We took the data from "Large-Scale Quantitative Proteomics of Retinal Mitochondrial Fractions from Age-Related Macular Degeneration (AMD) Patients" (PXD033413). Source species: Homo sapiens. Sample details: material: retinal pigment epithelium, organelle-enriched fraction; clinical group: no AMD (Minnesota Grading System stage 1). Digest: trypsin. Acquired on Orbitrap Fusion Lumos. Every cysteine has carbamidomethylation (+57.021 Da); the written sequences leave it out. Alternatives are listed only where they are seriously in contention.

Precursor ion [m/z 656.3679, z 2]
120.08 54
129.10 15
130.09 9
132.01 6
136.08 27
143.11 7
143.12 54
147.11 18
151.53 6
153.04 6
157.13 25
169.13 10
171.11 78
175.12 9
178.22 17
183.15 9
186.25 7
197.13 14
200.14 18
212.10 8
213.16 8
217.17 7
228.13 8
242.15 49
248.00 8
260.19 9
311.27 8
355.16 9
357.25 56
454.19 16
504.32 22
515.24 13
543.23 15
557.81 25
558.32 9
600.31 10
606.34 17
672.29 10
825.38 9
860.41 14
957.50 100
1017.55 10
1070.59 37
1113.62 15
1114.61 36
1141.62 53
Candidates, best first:
1. VAAIDN(-17.03)GLAFPLK (65%)
2. another sequence or form (35%)
Observed mass: 1310.721 Da
Marked peaks:
ion	m/z
immonium F	120.08
y1-H2O+	129.10
y1-NH3+	130.09
a2+	143.12
y1+	147.11
b2+	171.11
b3+	242.15
y2+	260.19
y3+	357.25
y4+	504.32
y9+	957.50
y10+	1070.59
y11+	1141.62